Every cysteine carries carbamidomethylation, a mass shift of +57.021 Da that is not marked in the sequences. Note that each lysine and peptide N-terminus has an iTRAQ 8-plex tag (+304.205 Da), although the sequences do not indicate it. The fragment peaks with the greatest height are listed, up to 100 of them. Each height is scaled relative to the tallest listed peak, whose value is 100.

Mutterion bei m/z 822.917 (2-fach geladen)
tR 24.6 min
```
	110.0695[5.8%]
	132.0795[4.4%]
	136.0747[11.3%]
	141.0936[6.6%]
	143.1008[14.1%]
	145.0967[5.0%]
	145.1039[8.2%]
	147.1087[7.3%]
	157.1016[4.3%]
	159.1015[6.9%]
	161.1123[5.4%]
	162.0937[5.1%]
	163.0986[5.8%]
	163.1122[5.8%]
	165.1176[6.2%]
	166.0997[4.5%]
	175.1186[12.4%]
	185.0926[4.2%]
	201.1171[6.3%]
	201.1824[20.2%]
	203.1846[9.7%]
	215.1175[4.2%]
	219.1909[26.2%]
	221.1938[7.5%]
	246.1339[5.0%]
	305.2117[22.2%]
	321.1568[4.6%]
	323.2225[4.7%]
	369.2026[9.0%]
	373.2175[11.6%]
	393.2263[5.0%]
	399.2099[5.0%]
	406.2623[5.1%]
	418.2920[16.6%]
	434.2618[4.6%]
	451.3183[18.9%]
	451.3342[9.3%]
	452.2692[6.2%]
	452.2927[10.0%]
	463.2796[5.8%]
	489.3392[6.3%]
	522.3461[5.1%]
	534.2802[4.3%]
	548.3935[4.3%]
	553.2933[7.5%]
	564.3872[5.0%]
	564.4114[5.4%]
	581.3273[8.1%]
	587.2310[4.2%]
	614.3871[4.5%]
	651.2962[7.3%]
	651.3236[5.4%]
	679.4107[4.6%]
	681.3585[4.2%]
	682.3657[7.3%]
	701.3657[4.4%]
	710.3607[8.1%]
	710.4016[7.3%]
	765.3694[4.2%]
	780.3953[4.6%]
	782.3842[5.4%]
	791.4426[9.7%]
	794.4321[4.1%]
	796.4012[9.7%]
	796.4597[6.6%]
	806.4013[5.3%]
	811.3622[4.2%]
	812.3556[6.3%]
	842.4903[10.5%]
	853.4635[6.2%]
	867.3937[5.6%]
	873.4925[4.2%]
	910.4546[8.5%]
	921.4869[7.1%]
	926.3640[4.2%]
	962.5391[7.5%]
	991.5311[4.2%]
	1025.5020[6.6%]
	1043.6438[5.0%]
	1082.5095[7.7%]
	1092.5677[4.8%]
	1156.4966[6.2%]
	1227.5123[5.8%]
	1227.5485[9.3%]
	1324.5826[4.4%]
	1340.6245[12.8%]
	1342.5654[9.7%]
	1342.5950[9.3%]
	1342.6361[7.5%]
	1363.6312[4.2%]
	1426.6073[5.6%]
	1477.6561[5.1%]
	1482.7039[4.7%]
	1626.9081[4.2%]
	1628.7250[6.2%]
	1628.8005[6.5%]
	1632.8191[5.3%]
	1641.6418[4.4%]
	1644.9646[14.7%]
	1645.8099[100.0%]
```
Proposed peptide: LAMVDEEGSAYR
P(correct): 90%
Next best: nothing close
Modifications: only the fixed ones | Calculated monoisotopic mass: 1643.8132 Da | Share of listed intensity explained: 12% | Bonds covered: 5 of 11 | Organism: Arachis hypogaea | Order not shown by the fragments: M3-D5, G8-Y11
Fragment ions: tag ion 305.21, b1 418.29, y1 175.12, imm Y 136.07, y11 1227.55, b2 489.34, y10 1156.50, b7 1092.57, y2-NH3 321.16, y7 811.36

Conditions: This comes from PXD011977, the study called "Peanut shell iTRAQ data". The sample was sourced from Arachis hypogaea. Recorded for this sample: run type: fraction series; material: shell; extract: high-pH reversed-phase peptide fraction; itraq channels: mixed treatment conditions. Protein cleavage by trypsin. MS instrument: TripleTOF 5600.